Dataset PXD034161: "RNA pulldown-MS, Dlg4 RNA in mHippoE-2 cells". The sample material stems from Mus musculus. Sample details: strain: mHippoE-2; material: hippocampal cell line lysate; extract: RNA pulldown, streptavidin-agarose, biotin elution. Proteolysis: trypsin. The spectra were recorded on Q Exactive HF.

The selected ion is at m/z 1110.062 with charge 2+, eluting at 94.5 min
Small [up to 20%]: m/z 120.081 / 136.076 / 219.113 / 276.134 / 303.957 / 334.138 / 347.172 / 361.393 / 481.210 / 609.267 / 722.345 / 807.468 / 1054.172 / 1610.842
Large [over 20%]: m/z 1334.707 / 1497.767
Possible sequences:
1) FDAFQLYPNTSQSATLFLR: strong, 90%
Modifications: none; Elemental formula: C103H151N25O30; Intensity explained: 88%; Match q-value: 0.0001; Species: Mus musculus
Fragment matches: Imm-F = 120.081, Imm-Y = 136.076, int. AF = 219.113, int. FQ = 276.134, b3 = 334.138, int. AFQ = 347.172, b4 = 481.210, b5 = 609.267, b6 = 722.345, y7 = 807.468, y12 = 1334.707, y13 = 1497.767, y14 = 1610.842